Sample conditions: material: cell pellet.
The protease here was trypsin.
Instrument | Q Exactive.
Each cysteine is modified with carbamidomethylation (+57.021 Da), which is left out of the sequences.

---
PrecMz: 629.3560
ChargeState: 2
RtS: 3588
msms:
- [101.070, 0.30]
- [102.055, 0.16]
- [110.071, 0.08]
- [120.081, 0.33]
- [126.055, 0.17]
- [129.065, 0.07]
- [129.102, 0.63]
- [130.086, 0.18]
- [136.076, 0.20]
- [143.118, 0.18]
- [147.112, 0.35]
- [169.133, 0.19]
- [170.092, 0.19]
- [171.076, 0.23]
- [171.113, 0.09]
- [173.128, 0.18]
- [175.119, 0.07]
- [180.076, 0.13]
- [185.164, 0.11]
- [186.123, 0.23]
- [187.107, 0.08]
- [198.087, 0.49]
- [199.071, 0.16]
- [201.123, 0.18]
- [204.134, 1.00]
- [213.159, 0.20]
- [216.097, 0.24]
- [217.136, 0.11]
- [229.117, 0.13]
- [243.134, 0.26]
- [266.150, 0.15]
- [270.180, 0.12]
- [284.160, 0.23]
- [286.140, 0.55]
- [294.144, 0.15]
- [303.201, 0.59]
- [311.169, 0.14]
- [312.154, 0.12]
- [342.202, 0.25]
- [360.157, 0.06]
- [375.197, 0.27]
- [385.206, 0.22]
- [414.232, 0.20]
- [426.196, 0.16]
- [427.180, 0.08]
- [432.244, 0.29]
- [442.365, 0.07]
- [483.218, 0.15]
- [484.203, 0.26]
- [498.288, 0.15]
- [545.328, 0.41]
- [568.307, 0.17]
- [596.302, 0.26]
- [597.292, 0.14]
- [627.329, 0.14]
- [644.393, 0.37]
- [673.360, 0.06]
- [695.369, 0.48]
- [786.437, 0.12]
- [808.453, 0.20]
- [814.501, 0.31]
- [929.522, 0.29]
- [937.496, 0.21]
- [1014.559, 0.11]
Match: QSIDGLVLEVGK
Certainty: almost certain, 99%
Modifications: none; Calculated monoisotopic mass: 1256.6976 Da; Precursor mass error: -0.1 ppm; Matched intensity: 76%; Backbone bonds with an ion: 9 of 11; Measured neutral mass: 1256.697 Da
Annotated peaks: 204.134 y2+, 129.102 y1-H2O+, 303.201 y3+, 286.140 internal-IDG, 198.087 b2-H2O+, 695.369 b7-H2O+, 545.328 y5+, 644.393 y6+, 147.112 y1+, 814.501 y8+, 101.070 a1+, 432.244 y4+, 929.522 y9+, 484.203 b5-NH3+, 243.134 internal-LE, 596.302 b6-H2O+, 342.202 internal-VLE, 216.097 b2+, 186.123 y2-H2O+, 385.206 internal-DGLV, 937.496 b9-H2O+, 808.453 b8-H2O+, 213.159 internal-LV, 414.232 y4-H2O+, 143.118 internal-GL-CO, 201.123 internal-SI, 130.086 y1-NH3+, 173.128 internal-SI-CO, 199.071 b2-NH3+, 426.196 b4-H2O+, 102.055 imm(E), 483.218 b5-H2O+, 311.169 b3-H2O+, 597.292 b6-NH3+, 229.117 internal-ID, 312.154 b3-NH3+, 270.180 internal-GLV, 185.164 internal-LV-CO, 171.113 internal-GL, 187.107 y2-NH3+, 427.180 b4-NH3+